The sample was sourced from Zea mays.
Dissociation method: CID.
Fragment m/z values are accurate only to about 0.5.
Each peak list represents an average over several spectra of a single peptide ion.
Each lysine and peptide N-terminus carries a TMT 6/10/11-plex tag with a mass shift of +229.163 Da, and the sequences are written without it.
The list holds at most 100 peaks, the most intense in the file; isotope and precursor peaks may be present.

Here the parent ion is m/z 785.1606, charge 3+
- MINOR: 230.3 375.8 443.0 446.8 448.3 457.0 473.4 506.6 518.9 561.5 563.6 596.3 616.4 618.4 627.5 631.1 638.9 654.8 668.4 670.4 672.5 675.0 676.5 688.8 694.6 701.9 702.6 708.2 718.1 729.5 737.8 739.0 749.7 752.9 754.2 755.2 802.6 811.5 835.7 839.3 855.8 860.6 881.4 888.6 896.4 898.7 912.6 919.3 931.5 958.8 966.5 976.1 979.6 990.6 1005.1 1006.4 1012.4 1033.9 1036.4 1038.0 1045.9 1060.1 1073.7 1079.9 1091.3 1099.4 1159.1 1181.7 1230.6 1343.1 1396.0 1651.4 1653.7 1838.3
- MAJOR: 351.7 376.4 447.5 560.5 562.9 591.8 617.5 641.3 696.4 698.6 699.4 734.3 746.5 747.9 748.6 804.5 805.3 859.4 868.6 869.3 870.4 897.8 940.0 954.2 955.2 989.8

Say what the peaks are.
376.4 y1 +K; 447.5 y2 +A; 560.5 y3 +I; 617.5 y4 +G; 746.5 y5 +E; 859.4 y6 +L; 958.8 y7 +V; 1073.7 y8 +D; 351.7 b2^2 +KD; 912.6 b4 +PI; 457.0 b4^2; 506.6 b5^2 +V; 562.9 b6^2 +L; 1181.7 b7 +G; 591.8 b7^2; 641.3 b8^2 +V; 1396.0 b9 +D; 698.6 b9^2; 747.9 b10^2 +V; 804.5 b11^2 +L; 869.3 b12^2 +E; 897.8 b13^2 +G; 954.2 b14^2 +I; 989.8 b15^2 +A; 729.5 y5-NH3; 448.3 y2 iso1; 561.5 y3 iso1; 618.4 y4 iso1; 860.6 y6 iso1

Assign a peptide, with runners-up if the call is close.
- KDPIVLGVDVLEGIAK (firm, 99%)

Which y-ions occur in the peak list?
y1, y2, y3, y4, y5, y6, y7 and y8.

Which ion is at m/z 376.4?
Identity of m/z 376.4: y1 - the last residue (K), charge 1+.